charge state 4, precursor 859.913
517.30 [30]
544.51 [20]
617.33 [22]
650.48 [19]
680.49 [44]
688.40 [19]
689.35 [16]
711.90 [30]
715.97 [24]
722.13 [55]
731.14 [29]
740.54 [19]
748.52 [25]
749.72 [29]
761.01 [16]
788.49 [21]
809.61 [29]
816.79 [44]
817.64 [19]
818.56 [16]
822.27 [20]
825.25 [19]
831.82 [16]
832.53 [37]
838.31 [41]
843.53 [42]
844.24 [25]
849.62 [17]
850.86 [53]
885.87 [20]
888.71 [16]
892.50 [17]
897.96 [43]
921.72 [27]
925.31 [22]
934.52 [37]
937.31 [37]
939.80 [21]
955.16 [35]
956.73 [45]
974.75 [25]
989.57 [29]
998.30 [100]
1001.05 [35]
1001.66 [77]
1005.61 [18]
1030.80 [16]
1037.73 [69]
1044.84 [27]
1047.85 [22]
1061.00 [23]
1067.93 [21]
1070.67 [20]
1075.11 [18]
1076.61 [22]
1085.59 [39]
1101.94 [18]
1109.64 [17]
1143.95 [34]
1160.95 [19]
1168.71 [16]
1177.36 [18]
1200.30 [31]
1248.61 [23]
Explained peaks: 680.49 -> y6, 843.53 -> y7 +Y, 956.73 -> y8 +L, 722.13 -> y14^2, 937.31 -> y18^2, 832.53 -> b17^2, 897.96 -> b18^2 +M, 998.30 -> b20^2 +LS, 1177.36 -> b24^2
Top candidate: AEASDVANAIYDGTDAVMLSGETAAGLYPEEAVK(+8) (confidence 60%); alternatively none of these (confidence 40%)
Observed mass: 3435.623 Da

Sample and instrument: The sample was sourced from Staphylococcus aureus subsp. aureus str. Newman. The protease used was trypsin. Acquired with CID fragmentation. The fragment scans are low resolution (about ±0.5 m/z).